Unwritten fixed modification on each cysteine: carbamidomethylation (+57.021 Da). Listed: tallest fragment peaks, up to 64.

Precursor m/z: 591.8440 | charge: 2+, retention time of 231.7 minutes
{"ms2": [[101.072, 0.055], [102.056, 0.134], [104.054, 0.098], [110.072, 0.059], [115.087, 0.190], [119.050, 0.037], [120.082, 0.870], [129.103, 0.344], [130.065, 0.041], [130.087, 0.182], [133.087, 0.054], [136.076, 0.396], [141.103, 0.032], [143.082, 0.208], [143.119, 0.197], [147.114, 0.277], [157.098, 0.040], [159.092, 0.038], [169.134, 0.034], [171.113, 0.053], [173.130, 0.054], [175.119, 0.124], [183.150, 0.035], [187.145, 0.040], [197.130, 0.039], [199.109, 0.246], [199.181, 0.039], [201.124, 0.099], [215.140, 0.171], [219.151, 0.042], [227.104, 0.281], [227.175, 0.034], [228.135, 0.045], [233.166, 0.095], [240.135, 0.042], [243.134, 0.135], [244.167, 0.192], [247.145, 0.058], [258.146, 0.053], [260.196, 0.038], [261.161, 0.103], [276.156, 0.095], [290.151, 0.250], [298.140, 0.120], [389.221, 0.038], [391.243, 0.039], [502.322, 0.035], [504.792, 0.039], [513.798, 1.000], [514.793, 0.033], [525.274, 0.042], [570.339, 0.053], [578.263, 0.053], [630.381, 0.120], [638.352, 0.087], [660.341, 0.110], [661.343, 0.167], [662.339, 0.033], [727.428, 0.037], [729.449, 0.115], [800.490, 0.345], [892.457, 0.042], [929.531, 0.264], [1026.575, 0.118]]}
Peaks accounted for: 147.114 [y1 +K], 276.156 [y2 +E], 502.322 [y4 +LI], 630.381 [y5 +Q], 729.449 [y6 +V], 800.490 [y7 +A], 929.531 [y8 +E], 1026.575 [y9 +P], 513.798 [y9 2+], 157.098 [b1 +[+43.0058]-L], 130.087 [y1-NH3], 258.146 [y2-H2O], 504.792 [y9-H2O 2+], 129.103 [a1], 298.140 [internal PEA], 638.352 [internal PEAVQL], 101.072 [imm Q], 102.056 [imm E]
Call: [+43.0058]-LPEAVQLIEK
ID confidence: 0.99
Mods: carbamylation on the N-terminus
Calculated monoisotopic mass: 1181.6656 Da
Precursor mass error: +6.6 ppm
Backbone bonds with an ion: 8 of 9
From protein: Gamma-soluble NSF attachment protein (NAPG, Q99747)
Location: 91-100
Residues whose order the peaks leave open: none

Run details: Species sampled: Homo sapiens. Sample conditions: material: cell line; strain: TYKNU. The protein sample was treated with trypsin for digestion. Which fragmentation method? HCD.